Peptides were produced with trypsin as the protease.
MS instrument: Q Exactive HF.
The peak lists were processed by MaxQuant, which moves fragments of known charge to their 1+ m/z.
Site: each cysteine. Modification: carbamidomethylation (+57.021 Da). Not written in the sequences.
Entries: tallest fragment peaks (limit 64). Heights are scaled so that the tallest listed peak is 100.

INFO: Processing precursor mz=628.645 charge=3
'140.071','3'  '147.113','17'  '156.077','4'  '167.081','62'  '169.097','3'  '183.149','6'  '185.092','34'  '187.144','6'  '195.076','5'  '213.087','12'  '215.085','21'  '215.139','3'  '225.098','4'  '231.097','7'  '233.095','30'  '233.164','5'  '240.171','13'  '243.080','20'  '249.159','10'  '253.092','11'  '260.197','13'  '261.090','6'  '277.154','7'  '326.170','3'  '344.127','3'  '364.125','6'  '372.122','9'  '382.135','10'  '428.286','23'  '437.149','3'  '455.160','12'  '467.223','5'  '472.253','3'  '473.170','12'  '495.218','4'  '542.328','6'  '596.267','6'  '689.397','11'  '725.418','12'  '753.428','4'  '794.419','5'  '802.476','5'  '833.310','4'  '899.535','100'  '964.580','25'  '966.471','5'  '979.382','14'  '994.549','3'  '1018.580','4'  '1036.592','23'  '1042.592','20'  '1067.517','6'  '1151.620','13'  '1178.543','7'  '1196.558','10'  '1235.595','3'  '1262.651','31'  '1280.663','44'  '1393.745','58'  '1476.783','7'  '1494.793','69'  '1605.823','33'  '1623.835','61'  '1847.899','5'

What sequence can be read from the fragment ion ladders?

Charge 3+ and m/z 628.645 put the neutral mass of the precursor at 1882.913 Da.

Beginning at water plus a proton (19.018), read the y ions from the C-terminus:
y1 147.113: +128.095 = K
y2 260.197: +113.084 = L/I
y4 428.286: +168.089 = possibly A + P
y5 542.328: +114.042 = N
y6 689.397: +147.069 = F
y7 802.476: +113.079 = L/I
y8 899.535: +97.059 = P
y9 1036.592: +137.057 = H
y10 1151.620: +115.028 = D
y11 1280.663: +129.043 = E
y12 1393.745: +113.082 = L/I
y13 1494.793: +101.048 = T
y14 1623.835: +129.042 = E
Mass difference, last y ion to MH+: 260.09 = possibly E + M

Putting the steps together: <gap 260.09>ETLEDHPLFN<gap 168.089>LK. This is not a full sequence. Any L could be I.

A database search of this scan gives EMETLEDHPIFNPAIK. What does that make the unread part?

The gap of 260.09 is EM, calculated 260.083.
The gap of 168.089 is PA, calculated 168.090.
Its calculated mass is 1882.913 Da, and the precursor gives 1882.913.

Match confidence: high, 99%
Marked peaks: 147.113 y1; 260.197 y2; 428.286 y4; 542.328 y5; 689.397 y6; 802.476 y7; 899.535 y8; 1036.592 y9; 1151.620 y10; 1280.663 y11; 1393.745 y12; 1494.793 y13; 1623.835 y14; 261.090 b2; 1262.651 y11-H2O; 1476.783 y13-H2O; 1605.823 y14-H2O; 243.080 b2-H2O; 372.122 b3-H2O; 473.170 b4-H2O; 233.095 a2; 169.097 int. PA; 187.144 int. TL-CO; 213.087 int. ET-H2O; 215.139 int. TL; 225.098 int. DH-CO; 231.097 int. ET; 253.092 int. DH; 364.125 int. EDH-H2O; 382.135 int. EDH; 472.253 int. PIFN; 495.218 int. LEDH